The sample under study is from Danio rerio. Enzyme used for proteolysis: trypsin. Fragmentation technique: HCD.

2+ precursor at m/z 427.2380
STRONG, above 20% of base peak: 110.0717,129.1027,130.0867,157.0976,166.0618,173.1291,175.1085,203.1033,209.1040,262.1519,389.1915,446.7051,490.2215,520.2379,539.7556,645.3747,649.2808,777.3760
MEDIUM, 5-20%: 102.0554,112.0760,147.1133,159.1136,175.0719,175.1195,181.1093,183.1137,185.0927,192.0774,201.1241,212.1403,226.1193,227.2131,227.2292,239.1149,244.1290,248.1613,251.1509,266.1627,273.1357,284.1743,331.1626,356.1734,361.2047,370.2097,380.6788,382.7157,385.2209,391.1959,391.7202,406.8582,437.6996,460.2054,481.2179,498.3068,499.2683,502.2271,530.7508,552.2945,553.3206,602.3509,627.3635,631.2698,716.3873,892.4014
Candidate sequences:
1) AHFLTHK [80%]
2) AHFITHK [20%]
Observed mass: 852.461 Da
Fragment matches, assuming the first: 130.0867: y1-NH3, 129.1027: y1-H2O, 110.0717: Imm-H, 209.1040: b2, 645.3747: y5, 147.1133: y1, 181.1093: a2, 391.7202: y6++, 284.1743: y2, 356.1734: b3, 266.1627: y2-H2O, 627.3635: y5-H2O, 382.7157: y6-H2O++, 499.2683: int(HFLT), 498.3068: y4, 385.2209: y3, 552.2945: b5-H2O